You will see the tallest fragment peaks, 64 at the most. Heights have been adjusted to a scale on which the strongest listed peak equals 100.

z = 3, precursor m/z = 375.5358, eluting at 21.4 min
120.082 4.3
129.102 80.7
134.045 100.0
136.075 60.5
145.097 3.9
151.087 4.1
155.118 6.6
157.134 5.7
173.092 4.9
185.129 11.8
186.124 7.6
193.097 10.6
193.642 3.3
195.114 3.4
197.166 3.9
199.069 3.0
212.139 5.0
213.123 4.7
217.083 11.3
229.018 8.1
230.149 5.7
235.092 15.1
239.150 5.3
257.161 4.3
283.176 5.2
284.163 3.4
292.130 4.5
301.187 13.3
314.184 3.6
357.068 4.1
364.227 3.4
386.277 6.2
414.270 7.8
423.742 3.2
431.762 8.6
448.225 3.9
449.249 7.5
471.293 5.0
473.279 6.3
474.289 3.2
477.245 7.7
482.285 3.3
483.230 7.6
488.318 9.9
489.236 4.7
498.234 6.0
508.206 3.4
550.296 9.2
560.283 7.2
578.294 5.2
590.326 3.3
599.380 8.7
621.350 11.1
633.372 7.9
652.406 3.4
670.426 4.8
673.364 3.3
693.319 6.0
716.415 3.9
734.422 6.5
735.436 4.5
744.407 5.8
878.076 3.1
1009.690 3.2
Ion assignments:
mz,ion
134.05,y1
235.09,y2
448.23,y9++
230.15,b2
301.19,b3
414.27,b4
471.29,b5
599.38,b6
670.43,b7
364.23,b8++
217.08,y2-H2O
508.21,y5-H2O
693.32,y7-H2O
212.14,b2-H2O
213.12,b2-NH3
283.18,b3-H2O
284.16,b3-NH3
652.41,b7-H2O
386.28,a4
145.10,internal TA-CO
157.13,internal AI-CO
173.09,internal TA
185.13,internal AI
186.12,internal GK
257.16,internal GKA
292.13,internal AGY
314.18,internal GKAG
136.08,imm Y
First choice: KTAIGKAGYTD [99%]
Error: -1.6 ppm; Matched intensity: 54%; Cleavages seen: 9 of 10; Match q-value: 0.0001; From protein: Alpha-enolase (ENO1, P06733); Precursor neutral mass: 1123.586 Da; Order not shown by the fragments: K1-T2

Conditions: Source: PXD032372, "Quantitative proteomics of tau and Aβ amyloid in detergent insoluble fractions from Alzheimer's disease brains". The sample material stems from Homo sapiens. The sample: material: frontal cortex; clinical group: Alzheimer's disease. The protein sample was treated with Lys-N for digestion. The instrument was Orbitrap Eclipse, and the fragmentation method was HCD.